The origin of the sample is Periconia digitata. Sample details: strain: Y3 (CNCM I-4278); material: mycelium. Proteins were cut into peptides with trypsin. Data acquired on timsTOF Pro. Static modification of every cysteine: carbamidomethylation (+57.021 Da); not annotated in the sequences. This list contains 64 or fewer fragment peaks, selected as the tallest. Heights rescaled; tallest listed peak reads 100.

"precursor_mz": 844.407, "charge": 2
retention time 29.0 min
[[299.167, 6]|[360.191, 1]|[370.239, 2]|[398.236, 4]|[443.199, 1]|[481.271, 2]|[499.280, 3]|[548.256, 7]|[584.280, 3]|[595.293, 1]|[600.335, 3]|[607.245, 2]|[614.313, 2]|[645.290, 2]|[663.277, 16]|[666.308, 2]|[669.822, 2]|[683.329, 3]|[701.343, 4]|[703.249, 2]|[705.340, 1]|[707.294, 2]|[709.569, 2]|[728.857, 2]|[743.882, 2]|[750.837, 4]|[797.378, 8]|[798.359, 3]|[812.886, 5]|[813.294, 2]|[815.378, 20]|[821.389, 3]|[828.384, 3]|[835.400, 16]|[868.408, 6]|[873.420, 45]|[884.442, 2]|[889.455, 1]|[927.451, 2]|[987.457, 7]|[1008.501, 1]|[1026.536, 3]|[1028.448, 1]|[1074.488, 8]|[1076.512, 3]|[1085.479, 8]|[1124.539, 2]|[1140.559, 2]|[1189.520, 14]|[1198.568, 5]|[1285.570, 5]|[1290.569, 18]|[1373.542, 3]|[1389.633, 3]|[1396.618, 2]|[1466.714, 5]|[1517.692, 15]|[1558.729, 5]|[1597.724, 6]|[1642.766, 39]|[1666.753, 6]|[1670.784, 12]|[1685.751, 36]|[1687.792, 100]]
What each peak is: 299.167 (b3), 360.191 (y3), 370.239 (a4), 398.236 (b4), 481.271 (b5-H2O), 499.280 (b5), 548.256 (y5), 614.313 (b6), 663.277 (y6), 683.329 (b7-H2O), 701.343 (b7), 750.837 (y14-NH3 2+), 797.378 (b8-H2O), 798.359 (b8-NH3), 815.378 (b8), 835.400 (parent-H2O 2+), 873.420 (y8), 987.457 (y9), 1008.501 (b10-NH3), 1074.488 (y10), 1140.559 (b11), 1189.520 (y11), 1290.569 (y12), 1389.633 (y13), 1517.692 (y14), 1687.792 (parent)
Suggested sequence: GLQVTDSNPLDGMQGR (prob. 0.99)
PTMs: none; Calculated mass: 1686.7995 Da; Bonds covered: 10 of 15; Observed mass: 1686.799 Da; Order not shown by the fragments: G1-L2, P9-L10, G12-M13, Q14-R16